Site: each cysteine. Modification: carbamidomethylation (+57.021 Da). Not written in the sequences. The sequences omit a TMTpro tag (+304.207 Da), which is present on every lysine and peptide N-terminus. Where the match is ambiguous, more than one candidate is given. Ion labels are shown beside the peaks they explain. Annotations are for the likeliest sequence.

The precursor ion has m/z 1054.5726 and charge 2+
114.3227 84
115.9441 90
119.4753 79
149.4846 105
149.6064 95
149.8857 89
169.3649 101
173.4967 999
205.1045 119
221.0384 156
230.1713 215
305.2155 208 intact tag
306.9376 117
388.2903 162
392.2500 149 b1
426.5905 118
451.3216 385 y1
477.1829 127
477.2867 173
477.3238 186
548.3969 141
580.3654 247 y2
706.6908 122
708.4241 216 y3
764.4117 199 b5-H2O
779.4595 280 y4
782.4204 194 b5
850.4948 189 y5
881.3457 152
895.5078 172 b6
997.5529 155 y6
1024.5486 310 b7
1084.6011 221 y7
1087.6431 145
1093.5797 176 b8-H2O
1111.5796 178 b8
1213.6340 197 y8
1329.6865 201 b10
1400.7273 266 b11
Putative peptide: STTSTIESFAAQEK
ID confidence: confident
Monoisotopic mass: 2107.1294 Da
Precursor error: +0.6 ppm
Explained intensity: 52%
Backbone bonds with an ion: 10 of 13
Protein match: Luc7-like protein 3 (Luc7l3, Q5SUF2)
Residues: 174-187
Taxon: Mus musculus
Precursor neutral mass: 2107.131 Da
Stretches of unproven order: T2-T5

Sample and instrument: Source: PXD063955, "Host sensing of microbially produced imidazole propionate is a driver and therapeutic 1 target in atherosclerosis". Species: Mus musculus. The protein sample was treated with trypsin for digestion. Instrument: Orbitrap Fusion, HCD.